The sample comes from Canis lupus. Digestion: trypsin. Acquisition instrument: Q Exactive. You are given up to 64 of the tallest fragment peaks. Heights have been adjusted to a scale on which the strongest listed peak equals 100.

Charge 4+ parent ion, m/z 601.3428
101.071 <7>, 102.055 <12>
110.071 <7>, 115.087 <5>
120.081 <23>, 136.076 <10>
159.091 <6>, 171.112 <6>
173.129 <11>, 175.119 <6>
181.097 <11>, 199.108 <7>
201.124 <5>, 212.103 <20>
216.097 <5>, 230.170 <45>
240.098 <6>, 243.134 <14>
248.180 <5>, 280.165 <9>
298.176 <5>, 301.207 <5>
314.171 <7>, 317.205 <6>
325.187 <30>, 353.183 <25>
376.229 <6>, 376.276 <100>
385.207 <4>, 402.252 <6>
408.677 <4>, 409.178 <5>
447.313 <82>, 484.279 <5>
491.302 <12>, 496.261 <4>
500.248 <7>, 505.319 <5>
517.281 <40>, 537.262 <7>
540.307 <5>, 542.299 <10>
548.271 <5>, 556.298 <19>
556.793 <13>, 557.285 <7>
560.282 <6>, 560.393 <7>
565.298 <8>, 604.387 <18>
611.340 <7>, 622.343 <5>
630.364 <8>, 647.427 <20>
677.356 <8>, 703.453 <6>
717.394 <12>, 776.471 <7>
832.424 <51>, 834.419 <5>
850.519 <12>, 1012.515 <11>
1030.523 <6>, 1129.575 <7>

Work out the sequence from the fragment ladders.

For precursor m/z 601.3428 and charge 4+: neutral mass 2401.342 Da.

y fragments, read from the C-terminus, starting with one water and one proton (19.018):
y1 376.276: +357.258 = K(+229.16)
y2 447.313: +71.037 = A
y3 560.393: +113.080 = L/I
y4 647.427: +87.034 = S
y5 776.471: +129.044 = E
Final y -> MH+: 1625.88 = an unread stretch

b series, reading in from the N-terminus, initial value a proton (1.007):
b1 301.207: +300.200 = A with the terminal +229.16
b2 402.252: +101.045 = T
b3 517.281: +115.029 = D
b4 630.364: +113.083 = L/I
b5 717.394: +87.030 = S
b6 832.424: +115.030 = D
b8 1030.523: +198.099 = a gap that fits P + T (order open)
b9 1129.575: +99.052 = V

Across the two ladders, b 1129.575 to the complement of y 776.471: 497.31 = an unread stretch

That gives (+229.16)-ATDLSD(198.099 Da)V(497.31 Da)ESLAK(+229.16); these steps do not settle the rest. I and L are not distinguished.

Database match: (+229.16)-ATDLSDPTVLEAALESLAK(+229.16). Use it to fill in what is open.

Gap 198.099 -> PT (198.100)
Gap 497.31 -> LEAAL (497.285)
Peptide mass: 2401.336 Da (calculated).

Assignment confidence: 99%
Annotated peaks: {"102.06": "imm(E)", "171.11": "int(PT-CO)", "173.13": "int(LS-CO)", "181.10": "int(PT-H2O)", "199.11": "int(PT)", "201.12": "int(LS)", "230.17": "whole tag", "243.13": "int(LE)", "280.17": "int(PTV-H2O)", "298.18": "int(PTV)", "301.21": "b1", "314.17": "int(LEA)", "376.28": "y1", "385.21": "int(LEAA)", "402.25": "b2", "447.31": "y2", "517.28": "b3", "560.39": "y3", "611.34": "int(PTVLEA)", "630.36": "b4", "647.43": "y4", "717.39": "b5", "776.47": "y5", "832.42": "b6", "1012.52": "b8-H2O", "1030.52": "b8", "1129.58": "b9"}